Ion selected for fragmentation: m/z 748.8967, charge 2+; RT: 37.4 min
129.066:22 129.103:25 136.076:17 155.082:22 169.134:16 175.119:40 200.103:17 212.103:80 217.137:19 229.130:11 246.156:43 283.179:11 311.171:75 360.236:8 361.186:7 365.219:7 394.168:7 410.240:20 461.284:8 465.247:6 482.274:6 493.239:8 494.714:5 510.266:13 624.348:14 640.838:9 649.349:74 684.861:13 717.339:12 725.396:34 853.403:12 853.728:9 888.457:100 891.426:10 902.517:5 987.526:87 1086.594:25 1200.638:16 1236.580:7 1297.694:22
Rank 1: GAAPNVVYTYTGKR, probability 99%
Elemental formula: C67H105N19O20 | Theoretical neutral mass: 1495.7783 Da | Precursor mass error: +0.3 ppm | Matched intensity: 76% | Bond coverage: 11 of 13 | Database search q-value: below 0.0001 | Taxon: Mus musculus | Measured neutral mass: 1495.779 Da
Labelled peaks:
* 129.066 = b(2)
* 136.076 = imm. Y
* 175.119 = y(1)
* 200.103 = b(3)
* 212.103 = int. PN
* 311.171 = int. PNV
* 360.236 = y(3)
* 394.168 = b(5)-NH3
* 410.240 = int. PNVV
* 461.284 = y(4)
* 482.274 = a(6)
* 493.239 = b(6)-NH3
* 510.266 = b(6)
* 624.348 = y(5)
* 640.838 = y(11)-NH3++
* 649.349 = y(11)++
* 684.861 = y(12)++
* 725.396 = y(6)
* 888.457 = y(7)
* 987.526 = y(8)
* 1086.594 = y(9)
* 1200.638 = y(10)
* 1297.694 = y(11)

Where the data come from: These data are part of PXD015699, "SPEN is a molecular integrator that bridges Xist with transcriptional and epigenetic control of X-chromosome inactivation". Organism: Mus musculus. The sample: material: nuclear extract; extract: GFP-trap immunoprecipitate. Enzyme used for proteolysis: trypsin. Recorded with HCD fragmentation (instrument: Q Exactive HF-X).